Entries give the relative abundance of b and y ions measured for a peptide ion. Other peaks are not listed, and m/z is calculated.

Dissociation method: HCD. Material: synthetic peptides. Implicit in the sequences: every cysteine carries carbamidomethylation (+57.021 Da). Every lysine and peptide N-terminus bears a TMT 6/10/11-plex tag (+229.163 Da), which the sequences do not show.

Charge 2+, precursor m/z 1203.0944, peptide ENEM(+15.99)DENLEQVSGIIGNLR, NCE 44
* 175.119 | 70 y1+
* 288.203 | 18 y2+
* 359.213 | 100 b1+
* 402.246 | 19 y3+
* 459.267 | 33 y4+
* 473.256 | 76 b2+
* 572.352 | 20 y5+
* 602.298 | 81 b3+
* 685.436 | 6 y6+
* 742.457 | 27 y7+
* 749.334 | 6 b4+
* 829.489 | 35 y8+
* 864.361 | 8 b5+
* 928.557 | 20 y9+
* 993.403 | 6 b6+
* 1056.616 | 41 y10+
* 1107.446 | 13 b7+
* 1185.659 | 20 y11+
* 1220.530 | 3 b8+
* 1298.743 | 12 y12+
* 1349.573 | 3 b9+
* 1412.786 | 16 y13+
* 1541.828 | 29 y14+
* 1656.855 | 8 y15+

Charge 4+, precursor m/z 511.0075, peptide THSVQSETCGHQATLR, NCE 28
* 175.119 | 8 y1+
* 234.642 | 15 b2++
* 278.158 | 54 b3++
* 327.692 | 38 b4++
* 363.206 | 8 y6++
* 389.251 | 8 y3+
* 391.722 | 46 b5++
* 435.238 | 8 b6++
* 460.288 | 23 y4+
* 468.277 | 31 b2+
* 485.228 | 15 b11+++
* 496.240 | 8 y13+++
* 499.759 | 8 b7++
* 522.256 | 31 y9++
* 527.914 | 15 b12+++
* 555.309 | 23 b3+
* 586.777 | 15 y10++
* 588.346 | 31 y5+
* 630.298 | 100 b9++
* 654.377 | 23 b4+
* 694.323 | 77 y12++
* 743.857 | 15 y13++
* 782.427 | 8 y7+

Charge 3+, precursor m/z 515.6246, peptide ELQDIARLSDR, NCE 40
* 175.119 | 100 y1+
* 290.146 | 4 y2+
* 323.685 | 3 y5++
* 359.213 | 49 b1+
* 377.178 | 15 y3+
* 415.746 | 79 y7++
* 472.297 | 37 b2+
* 490.262 | 27 y4+
* 528.306 | 6 b7++
* 537.289 | 4 y9++
* 584.848 | 1 b8++
* 593.831 | 13 y10++
* 600.355 | 21 b3+
* 628.364 | 3 b9++
* 685.878 | 18 b10++
* 715.382 | 98 b4+
* 717.400 | 9 y6+
* 828.466 | 7 b5+
* 830.484 | 2 y7+
* 899.504 | 6 b6+

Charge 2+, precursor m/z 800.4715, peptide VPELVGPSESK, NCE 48
* 329.239 | 100 b1+
* 376.276 | 25 y1+
* 426.291 | 4 b2+
* 463.308 | 29 y2+
* 555.334 | 27 b3+
* 592.350 | 7 y3+
* 668.418 | 7 b4+
* 679.382 | 6 y4+
* 767.486 | 1 b5+
* 776.435 | 11 y5+
* 824.508 | 1 b6+
* 833.457 | 17 y6+
* 932.525 | 4 y7+

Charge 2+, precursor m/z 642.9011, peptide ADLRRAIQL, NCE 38
* 301.207 | 14 b1+
* 378.746 | 14 y6++
* 416.234 | 100 b2+
* 421.264 | 14 b5++
* 435.288 | 79 y7++
* 456.782 | 7 b6++
* 492.801 | 7 y8++
* 513.325 | 21 b7++
* 577.354 | 64 b8++
* 600.383 | 14 y5+
* 756.484 | 14 y6+
* 869.568 | 36 y7+